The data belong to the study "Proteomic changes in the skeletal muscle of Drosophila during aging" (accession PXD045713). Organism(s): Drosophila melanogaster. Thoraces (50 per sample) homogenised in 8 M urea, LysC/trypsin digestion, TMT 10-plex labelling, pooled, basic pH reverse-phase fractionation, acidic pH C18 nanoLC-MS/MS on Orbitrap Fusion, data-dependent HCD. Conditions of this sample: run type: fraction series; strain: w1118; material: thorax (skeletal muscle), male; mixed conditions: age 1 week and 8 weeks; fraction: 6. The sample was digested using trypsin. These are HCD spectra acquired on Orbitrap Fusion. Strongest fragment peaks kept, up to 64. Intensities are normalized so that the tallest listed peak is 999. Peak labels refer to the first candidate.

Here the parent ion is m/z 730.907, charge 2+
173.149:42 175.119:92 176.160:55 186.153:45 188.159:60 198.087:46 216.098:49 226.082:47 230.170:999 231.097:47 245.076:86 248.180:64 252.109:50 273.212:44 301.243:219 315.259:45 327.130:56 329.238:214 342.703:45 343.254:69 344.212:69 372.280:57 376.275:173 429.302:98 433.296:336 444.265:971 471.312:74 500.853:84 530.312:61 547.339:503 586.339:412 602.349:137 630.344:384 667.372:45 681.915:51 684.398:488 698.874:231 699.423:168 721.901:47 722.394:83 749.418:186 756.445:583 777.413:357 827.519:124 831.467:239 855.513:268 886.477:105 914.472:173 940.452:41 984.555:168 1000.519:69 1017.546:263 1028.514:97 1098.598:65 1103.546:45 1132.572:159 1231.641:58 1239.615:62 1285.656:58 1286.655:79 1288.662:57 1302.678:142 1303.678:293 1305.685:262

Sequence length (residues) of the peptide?
Its length is 8 residues.

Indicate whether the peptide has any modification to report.
Yes, this peptide has a TMT 6/10/11-plex tag on the N-terminus and a TMT 6/10/11-plex tag on K8.

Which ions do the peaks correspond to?
mz,ion
376.275,y1
433.296,y2
547.339,y3
684.398,y4
342.703,y4++
831.467,y5
1017.546,y6
1132.572,y7
329.238,b1
444.265,b2
630.344,b3
777.413,b4
914.472,b5
1028.514,b6
530.312,y3-NH3
667.372,y4-NH3
1000.519,y6-NH3
301.243,a1
602.349,a3
749.418,a4
886.477,a5
721.901,precursor-H2O++
722.394,precursor-NH3++
252.109,internal HN
230.170,cleaved tag

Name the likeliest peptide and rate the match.
[+229.1629]-VDWFHNGK[+229.1629]
Chance of being right: 99%

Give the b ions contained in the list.
b1, b2, b3, b4, b5 and b6.

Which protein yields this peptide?
Titin (sls, Q9I7U4), residues 3572 to 3579 (other genes whose proteins hold it: 1).

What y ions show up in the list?
y1, y2, y3, y4, y5, y6 and y7.

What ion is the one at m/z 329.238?
m/z 329.238 is labelled b1, which refers to the first residue (V), charge 1+.